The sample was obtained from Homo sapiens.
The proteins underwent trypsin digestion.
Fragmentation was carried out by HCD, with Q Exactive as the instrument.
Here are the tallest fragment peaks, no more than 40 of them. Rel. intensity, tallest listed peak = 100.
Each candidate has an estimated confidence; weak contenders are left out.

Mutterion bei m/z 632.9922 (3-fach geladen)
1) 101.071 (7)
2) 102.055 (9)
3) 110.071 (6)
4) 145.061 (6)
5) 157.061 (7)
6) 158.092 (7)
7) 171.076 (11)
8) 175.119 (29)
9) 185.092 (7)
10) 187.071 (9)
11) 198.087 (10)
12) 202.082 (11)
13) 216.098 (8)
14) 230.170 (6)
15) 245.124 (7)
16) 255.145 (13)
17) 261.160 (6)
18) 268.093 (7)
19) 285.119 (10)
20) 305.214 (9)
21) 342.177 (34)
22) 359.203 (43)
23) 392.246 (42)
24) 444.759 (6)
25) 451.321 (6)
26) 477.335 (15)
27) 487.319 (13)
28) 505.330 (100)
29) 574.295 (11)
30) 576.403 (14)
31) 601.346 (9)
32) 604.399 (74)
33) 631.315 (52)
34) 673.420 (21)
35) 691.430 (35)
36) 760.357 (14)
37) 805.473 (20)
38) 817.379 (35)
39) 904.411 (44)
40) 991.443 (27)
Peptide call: [TMTpro]-SLVSNTSSGEGSQPSR
Probability correct: 0.99
Alternatives: -
Modifications: a TMTpro tag on the N-terminus
Chemical formula: C70[13C]7H130N22[15N]2O31
Share of listed intensity explained: 89%
Bond coverage: 13 of 15
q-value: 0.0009
Protein's organism: Homo sapiens
Peak labels:
* 175.119 = y1
* 359.203 = y3
* 574.295 = y5
* 631.315 = y6
* 760.357 = y7
* 817.379 = y8
* 904.411 = y9
* 991.443 = y10
* 392.246 = b1
* 505.330 = b2
* 604.399 = b3
* 691.430 = b4
* 805.473 = b5
* 158.092 = y1-NH3
* 245.124 = y2-NH3
* 342.177 = y3-NH3
* 487.319 = b2-H2O
* 673.420 = b4-H2O
* 477.335 = a2
* 576.403 = a3
* 145.061 = internal-SG
* 185.092 = internal-PS
* 187.071 = internal-GE
* 198.087 = internal-NT-H2O
* 202.082 = internal-SN
* 216.098 = internal-NT
* 101.071 = imm Q
* 102.055 = imm E
* 305.214 = whole tag